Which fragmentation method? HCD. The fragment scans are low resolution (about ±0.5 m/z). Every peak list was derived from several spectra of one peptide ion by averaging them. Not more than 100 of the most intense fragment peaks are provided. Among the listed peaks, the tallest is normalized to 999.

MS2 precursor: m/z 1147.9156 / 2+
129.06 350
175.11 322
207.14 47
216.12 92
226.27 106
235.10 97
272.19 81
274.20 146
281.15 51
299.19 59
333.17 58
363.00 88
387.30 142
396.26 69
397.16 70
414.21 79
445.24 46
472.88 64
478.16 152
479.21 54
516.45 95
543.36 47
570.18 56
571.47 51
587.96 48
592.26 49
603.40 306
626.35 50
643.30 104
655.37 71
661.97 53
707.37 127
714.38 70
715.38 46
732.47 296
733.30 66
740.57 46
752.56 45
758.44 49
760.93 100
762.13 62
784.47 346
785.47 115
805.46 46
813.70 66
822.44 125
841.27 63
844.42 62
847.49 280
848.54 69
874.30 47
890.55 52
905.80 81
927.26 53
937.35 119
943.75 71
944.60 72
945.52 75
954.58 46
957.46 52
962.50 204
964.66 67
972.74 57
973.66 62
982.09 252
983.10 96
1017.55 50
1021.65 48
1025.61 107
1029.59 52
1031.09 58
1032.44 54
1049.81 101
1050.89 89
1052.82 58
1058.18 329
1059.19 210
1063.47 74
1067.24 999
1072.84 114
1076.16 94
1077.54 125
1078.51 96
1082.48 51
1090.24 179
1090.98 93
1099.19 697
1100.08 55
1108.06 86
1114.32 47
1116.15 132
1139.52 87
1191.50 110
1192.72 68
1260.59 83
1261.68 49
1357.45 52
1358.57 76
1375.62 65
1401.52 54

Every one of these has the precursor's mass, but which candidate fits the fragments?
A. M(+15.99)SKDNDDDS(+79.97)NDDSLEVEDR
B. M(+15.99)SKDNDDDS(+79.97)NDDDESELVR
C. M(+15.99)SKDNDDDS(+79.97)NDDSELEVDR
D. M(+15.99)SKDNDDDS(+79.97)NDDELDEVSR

M(+15.99)SKDNDDDS(+79.97)NDDDESELVR, labeled B.

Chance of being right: 99%
Fragment ions: 175.11 (y1); 207.14 (a2); 235.10 (b2); 274.20 (y2); 387.30 (y3); 478.16 (b4); 479.21 (b4 isotope); 516.45 (y4); 592.26 (b5); 603.40 (y5); 707.37 (b6); 714.38 (y6-H2O); 732.47 (y6); 805.46 (b7-NH3); 822.44 (b7); 841.27 (b15-H3PO4 2+); 847.49 (y7); 848.54 (y7 isotope); 905.80 (b16-H3PO4 2+); 937.35 (b8); 945.52 (y8-NH3); 962.50 (y8); 982.09 (y17-H3PO4 2+); 1025.61 (y18-H3PO4 2+); 1031.09 (y17 2+); 1077.54 (y9); 1078.51 (y9 isotope); 1099.19 (precursor-H3PO4 2+); 1191.50 (y10); 1260.59 (y11-H3PO4); 1261.68 (y11-H3PO4 isotope); 1358.57 (y11); 1375.62 (y12-H3PO4)